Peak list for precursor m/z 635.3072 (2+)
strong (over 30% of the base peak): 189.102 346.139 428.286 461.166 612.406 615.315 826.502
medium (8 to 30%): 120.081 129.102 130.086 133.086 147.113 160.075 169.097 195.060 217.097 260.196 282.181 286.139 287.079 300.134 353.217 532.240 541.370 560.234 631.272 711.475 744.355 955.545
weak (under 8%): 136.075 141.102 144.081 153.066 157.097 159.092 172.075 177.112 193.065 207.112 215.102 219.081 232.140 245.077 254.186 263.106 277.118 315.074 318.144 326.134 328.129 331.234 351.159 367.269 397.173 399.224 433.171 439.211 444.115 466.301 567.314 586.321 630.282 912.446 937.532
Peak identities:
  428.286 y4
  346.139 b3-H3PO4
  612.406 y6
  461.166 b4-H3PO4
  826.502 y8
  217.097 b2-H3PO4
  711.475 y7
  169.097 internal-PA
  282.181 internal-ALP
  129.102 y1-H2O
  120.081 imm F
  147.113 y1
  541.370 y5
  955.545 y9
  260.196 y2
  286.139 internal-DVA
  631.272 b6-H3PO4
  130.086 y1-NH3
  744.355 b7-H3PO4
  560.234 b5-H3PO4
  287.079 a2
  353.217 internal-ALPA
  586.321 p-H3PO4(2+)
  912.446 b9-H3PO4
  399.224 internal-DVAL
  331.234 y3
  444.115 b3
  937.532 y9-H2O
  315.074 b2
  245.077 internal-ED
  141.102 internal-PA-CO
  215.102 internal-DV
  277.118 internal-FE
Peptide matches:
- S(ph)FEDVALPAIK	confident, 99%
Mods: phosphorylation on S1 | Molecular formula: C55H89N12O20P | Theoretical neutral mass: 1268.6054 Da | Precursor mass error: -4.3 ppm | Explained intensity: 67% | Bonds covered: 9 of 10 | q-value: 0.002 | Precursor neutral mass: 1268.600 Da | Order taken from the database: S1-F2

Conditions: Sample source (organism): Marchantia polymorpha. enzyme=trypsin. Instrument = Orbitrap Exploris 480; fragmentation = HCD.